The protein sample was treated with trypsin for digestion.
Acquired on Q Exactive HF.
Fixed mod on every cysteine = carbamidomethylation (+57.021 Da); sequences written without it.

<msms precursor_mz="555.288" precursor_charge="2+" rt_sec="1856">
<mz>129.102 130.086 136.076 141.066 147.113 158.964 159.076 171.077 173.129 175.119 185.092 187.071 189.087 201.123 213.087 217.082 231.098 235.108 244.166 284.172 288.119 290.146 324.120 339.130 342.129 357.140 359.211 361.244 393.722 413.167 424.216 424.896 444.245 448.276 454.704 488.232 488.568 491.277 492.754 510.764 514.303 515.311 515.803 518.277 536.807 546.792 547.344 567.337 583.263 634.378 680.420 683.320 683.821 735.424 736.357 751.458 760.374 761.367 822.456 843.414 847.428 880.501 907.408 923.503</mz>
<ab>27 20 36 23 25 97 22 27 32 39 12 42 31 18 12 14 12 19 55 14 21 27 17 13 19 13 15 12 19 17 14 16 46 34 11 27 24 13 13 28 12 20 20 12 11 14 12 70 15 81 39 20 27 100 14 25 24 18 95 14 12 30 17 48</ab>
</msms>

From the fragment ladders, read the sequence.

The precursor at m/z 555.288 with charge 2+ has a neutral mass of 1108.561 Da.

y series from the C-terminal end, starting value H2O + H+ (19.018):
y1 147.113: +128.095 = K
y3 361.244: +214.131 = a gap (could be L/I + T, in either order)
y4 448.276: +87.032 = S
y5 547.344: +99.068 = V
y6 634.378: +87.034 = S
y7 735.424: +101.046 = T
y8 822.456: +87.032 = S
y9 923.503: +101.047 = T
The gap from the last y ion to the whole peptide (MH+) is 186.07, which corresponds to a gap (could be W, or A + D, or E + G, in either order)

For the b series, read from the N-terminus and start from a proton (1.007):
b(n) 187.071: +186.064 = a gap (could be W, or A + D, or E + G, in either order)
b(n) 288.119: +101.048 = T

The steps fix (186.064 Da)TSTSVS(214.131 Da)K, where a mass stands for residues that they leave open.

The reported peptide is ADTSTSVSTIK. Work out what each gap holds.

186.064 Da is AD, whose residues add up to 186.064.
214.131 Da is TI, whose residues add up to 214.132.
Peptide mass: 1108.561 Da (calculated).

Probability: 0.99
Matched peaks: 147.113 = y1 +K, 361.244 = y3 +TI, 448.276 = y4 +S, 547.344 = y5 +V, 634.378 = y6 +S, 735.424 = y7 +T, 822.456 = y8 +S, 923.503 = y9 +T, 187.071 = b2 +AD, 288.119 = b3 +T, 129.102 = y1-H2O, 130.086 = y1-NH3, 359.211 = y7-H2O++, 510.764 = y10-H2O++, 357.140 = b4-H2O, 159.076 = a2
Likely co-fragmented peptide: ETEAIGHVVR/2 at m/z 555.80, with 175.119 = y1, 231.098 = b2, 567.337 = y5, 680.420 = y6, 751.458 = y7, 880.501 = y8